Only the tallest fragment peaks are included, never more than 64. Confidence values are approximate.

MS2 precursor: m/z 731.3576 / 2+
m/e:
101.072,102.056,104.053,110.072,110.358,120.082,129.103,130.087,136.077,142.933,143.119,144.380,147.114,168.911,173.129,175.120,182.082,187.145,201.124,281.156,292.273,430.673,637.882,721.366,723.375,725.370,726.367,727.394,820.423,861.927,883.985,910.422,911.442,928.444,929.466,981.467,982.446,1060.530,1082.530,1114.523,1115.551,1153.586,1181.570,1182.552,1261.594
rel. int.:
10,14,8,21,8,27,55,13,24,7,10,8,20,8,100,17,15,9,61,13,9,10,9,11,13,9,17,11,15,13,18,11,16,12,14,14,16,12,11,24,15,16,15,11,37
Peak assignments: y1 at 182.082, y2 at 281.156, y7 at 928.444, y9 at 1114.523, y10 at 1261.594, b2 at 201.124, b8 at 982.446, b10 at 1181.570, y7-17 at 911.442, a2 at 173.129, imm. Q at 101.072, imm. E at 102.056, imm. F at 120.082, imm. Y at 136.077
Best hit: TVFGEYREQAVY (prob. 99%)
Matched intensity: 48%
Source protein: Methylmalonyl-CoA mutase (DEACI_1922, A0A8S0W337)
Location: 535-546
Precursor neutral mass: 1460.701 Da
Order not fixed by the main ion series: T1-V2, G4-E5, Y6-E8, Q9-A10

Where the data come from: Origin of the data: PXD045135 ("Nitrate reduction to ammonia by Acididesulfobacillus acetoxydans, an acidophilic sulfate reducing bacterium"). The biological material was derived from Acididesulfobacillus acetoxydans. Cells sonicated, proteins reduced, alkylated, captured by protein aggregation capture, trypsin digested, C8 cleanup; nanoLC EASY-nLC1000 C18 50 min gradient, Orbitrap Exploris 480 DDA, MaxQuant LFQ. Sample details: strain: DSM 29876; material: cells; medium: anoxic basal medium with glycerol and yeast extract; time: mid-exponential phase; treatment: nitrate as electron acceptor (20 mM nitrate). Enzymatic digestion was performed using trypsin. Spectra were acquired by HCD fragmentation; the instrument was Orbitrap Exploris 480.